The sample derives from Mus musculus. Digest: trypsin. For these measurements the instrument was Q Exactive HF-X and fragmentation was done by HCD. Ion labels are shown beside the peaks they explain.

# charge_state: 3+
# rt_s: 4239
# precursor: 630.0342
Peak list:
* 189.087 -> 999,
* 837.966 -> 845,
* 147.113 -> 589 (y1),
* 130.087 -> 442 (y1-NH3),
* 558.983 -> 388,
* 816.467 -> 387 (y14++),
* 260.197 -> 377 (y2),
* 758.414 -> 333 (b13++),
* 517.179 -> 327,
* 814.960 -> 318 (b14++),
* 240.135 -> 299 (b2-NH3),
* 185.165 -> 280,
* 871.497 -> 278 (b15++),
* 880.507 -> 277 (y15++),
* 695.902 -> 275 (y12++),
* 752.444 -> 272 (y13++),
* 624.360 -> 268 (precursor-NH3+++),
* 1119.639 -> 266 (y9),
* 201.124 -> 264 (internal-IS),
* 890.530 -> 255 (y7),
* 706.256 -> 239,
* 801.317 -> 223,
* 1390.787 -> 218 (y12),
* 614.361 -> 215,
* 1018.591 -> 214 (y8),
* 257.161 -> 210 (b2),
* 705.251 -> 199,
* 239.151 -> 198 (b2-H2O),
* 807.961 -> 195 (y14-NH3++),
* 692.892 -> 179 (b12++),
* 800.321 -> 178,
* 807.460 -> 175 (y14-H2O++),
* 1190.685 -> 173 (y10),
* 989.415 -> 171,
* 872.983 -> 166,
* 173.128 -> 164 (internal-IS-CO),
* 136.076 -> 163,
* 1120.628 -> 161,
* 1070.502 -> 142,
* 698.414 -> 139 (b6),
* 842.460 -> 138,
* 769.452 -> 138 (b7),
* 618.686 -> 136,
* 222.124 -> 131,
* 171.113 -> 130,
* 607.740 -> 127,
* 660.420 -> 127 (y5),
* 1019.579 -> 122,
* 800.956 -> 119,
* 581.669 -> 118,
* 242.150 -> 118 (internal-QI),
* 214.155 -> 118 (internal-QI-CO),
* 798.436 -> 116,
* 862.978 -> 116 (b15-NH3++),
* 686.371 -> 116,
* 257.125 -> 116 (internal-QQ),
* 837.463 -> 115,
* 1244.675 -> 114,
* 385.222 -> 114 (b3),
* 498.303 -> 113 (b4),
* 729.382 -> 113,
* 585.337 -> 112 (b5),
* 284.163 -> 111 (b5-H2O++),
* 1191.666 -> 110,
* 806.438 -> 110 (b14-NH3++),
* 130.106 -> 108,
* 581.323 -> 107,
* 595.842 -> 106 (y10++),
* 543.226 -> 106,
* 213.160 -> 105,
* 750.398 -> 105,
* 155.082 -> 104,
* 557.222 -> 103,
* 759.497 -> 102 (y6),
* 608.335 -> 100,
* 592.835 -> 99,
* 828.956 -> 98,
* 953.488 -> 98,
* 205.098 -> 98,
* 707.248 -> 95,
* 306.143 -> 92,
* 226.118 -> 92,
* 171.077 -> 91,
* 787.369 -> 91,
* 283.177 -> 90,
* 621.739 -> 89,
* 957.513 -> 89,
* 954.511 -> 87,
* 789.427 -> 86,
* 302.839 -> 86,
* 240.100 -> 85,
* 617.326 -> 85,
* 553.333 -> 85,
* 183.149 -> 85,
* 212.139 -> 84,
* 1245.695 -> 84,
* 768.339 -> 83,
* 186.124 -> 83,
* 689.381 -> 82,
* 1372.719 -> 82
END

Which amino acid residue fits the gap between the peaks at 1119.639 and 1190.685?
A gap of 71.046 fits alanine (A), residue mass 71.037.

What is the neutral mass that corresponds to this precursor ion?
First m/z − 1.00728, then × 3: 1887.081 Da.

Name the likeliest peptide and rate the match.
1. KQQISLATQMVRMILK | confident, 99%